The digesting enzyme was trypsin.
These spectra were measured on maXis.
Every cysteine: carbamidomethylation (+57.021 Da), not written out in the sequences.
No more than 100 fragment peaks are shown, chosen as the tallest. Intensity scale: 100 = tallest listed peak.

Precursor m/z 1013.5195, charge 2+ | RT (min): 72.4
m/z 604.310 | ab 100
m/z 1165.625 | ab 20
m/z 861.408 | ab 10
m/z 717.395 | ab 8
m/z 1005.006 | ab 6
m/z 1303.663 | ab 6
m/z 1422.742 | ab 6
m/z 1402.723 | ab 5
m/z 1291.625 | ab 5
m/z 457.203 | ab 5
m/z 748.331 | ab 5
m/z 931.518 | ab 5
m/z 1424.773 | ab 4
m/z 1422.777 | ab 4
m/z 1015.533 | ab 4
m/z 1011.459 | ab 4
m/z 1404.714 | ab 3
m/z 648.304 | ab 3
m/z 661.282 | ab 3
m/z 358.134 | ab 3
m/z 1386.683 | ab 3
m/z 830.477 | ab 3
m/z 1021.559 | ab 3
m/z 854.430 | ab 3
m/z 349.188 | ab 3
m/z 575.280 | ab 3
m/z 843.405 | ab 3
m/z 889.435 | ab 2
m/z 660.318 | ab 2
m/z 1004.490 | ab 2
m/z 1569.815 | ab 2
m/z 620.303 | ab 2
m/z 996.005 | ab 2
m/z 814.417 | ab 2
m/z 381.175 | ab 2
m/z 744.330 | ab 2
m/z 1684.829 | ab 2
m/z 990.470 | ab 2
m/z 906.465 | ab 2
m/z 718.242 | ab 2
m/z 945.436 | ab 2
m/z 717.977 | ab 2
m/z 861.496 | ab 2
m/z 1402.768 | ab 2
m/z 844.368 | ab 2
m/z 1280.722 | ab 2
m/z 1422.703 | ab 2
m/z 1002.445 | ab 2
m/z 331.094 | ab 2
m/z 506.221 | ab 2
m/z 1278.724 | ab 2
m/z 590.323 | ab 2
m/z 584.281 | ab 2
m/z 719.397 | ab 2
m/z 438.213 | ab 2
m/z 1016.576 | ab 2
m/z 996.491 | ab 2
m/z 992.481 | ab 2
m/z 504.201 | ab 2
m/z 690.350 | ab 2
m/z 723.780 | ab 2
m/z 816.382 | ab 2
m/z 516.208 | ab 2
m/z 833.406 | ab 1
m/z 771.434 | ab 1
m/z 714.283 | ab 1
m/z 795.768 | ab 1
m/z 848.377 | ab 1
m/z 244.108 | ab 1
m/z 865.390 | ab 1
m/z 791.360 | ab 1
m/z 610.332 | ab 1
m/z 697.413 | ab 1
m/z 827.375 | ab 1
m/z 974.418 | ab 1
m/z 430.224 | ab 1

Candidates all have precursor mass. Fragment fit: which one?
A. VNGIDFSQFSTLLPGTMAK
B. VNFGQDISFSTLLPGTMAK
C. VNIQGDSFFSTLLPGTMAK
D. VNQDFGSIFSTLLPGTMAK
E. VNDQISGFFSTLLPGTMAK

D = VNQDFGSIFSTLLPGTMAK. Count the b and y ions that match: 8 for A, 9 for B, 8 for C, 15 for D and 10 for E.

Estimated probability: 99%
Fragment ions: 349.188 (y3), 604.310 (y6), 717.395 (y7), 830.477 (y8), 931.518 (y9), 1165.625 (y11), 1278.724 (y12), 1422.777 (y14), 1569.815 (y15), 1684.829 (y16), 457.203 (b4), 661.282 (b6), 748.331 (b7), 861.408 (b8), 1422.742 (b13), 843.405 (b8-H2O), 844.368 (b8-NH3), 990.470 (b9-H2O), 1291.625 (b12-H2O), 1404.714 (b13-H2O), 1005.006 (parent-NH3++), 358.134 (int. NQD)